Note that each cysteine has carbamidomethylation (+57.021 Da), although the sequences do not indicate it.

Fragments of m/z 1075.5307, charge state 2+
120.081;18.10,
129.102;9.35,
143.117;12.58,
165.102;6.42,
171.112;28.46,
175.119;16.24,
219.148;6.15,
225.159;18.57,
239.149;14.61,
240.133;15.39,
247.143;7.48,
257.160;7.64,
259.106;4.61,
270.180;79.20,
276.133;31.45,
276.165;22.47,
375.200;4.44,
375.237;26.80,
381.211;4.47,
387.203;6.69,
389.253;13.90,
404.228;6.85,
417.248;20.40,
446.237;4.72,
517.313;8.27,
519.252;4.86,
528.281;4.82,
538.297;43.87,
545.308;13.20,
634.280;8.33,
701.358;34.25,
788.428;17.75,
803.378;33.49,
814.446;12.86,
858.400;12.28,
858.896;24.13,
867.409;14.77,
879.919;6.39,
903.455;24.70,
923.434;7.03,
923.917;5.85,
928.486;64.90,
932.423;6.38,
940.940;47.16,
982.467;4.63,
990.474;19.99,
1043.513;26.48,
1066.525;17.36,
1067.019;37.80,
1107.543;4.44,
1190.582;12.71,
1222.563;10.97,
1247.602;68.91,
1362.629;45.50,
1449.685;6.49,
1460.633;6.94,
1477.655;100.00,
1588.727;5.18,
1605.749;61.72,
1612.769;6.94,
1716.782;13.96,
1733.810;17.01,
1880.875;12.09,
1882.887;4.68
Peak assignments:
m/z 120.081: Imm-F
m/z 143.117: a2+
m/z 171.112: b2+
m/z 175.119: y1+
m/z 219.148: int(VF-CO)
m/z 247.143: int(VF)
m/z 257.160: int(QK)
m/z 270.180: b3+
m/z 276.133: int(FQ)
m/z 276.165: y2+
m/z 375.200: int(VFQ)
m/z 375.237: y3+
m/z 389.253: a4+
m/z 404.228: int(FQK)
m/z 417.248: b4+
m/z 517.313: a5+
m/z 519.252: int(FQKD)
m/z 528.281: b5-NH3+
m/z 538.297: y4+
m/z 545.308: b5+
m/z 701.358: y5+
m/z 788.428: b7+
m/z 803.378: y13++
m/z 814.446: y6+
m/z 858.400: y14-H2O++
m/z 858.896: y14-NH3++
m/z 867.409: y14++
m/z 903.455: b8+
m/z 928.486: y7+
m/z 932.423: y15-NH3++
m/z 940.940: y15++
m/z 990.474: y16++
m/z 1043.513: y8+
m/z 1066.525: p-H2O++
m/z 1067.019: p-NH3++
m/z 1107.543: b10+
m/z 1190.582: y9+
m/z 1222.563: b11+
m/z 1247.602: y10+
m/z 1362.629: y11+
m/z 1449.685: b13+
m/z 1460.633: y12-NH3+
m/z 1477.655: y12+
m/z 1588.727: y13-NH3+
m/z 1605.749: y13+
m/z 1612.769: b14+
m/z 1716.782: y14-NH3+
m/z 1733.810: y14+
m/z 1880.875: y15+
Possible identities:
- GLVFQKDDGFDNLYYVTR (99%)
PTMs: none
Formula: C99H144N24O30
Intensity explained: 90%
Cleavages seen: 16 of 17
Source protein: CST complex subunit STN1 (STN1, Q9H668)
Protein positions: 278-295
Organism: Homo sapiens
Precursor neutral mass: 2149.047 Da
Order taken from the database: G1-L2

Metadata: The sample material stems from Homo sapiens. enzyme=trypsin. Peptide fragmentation: HCD.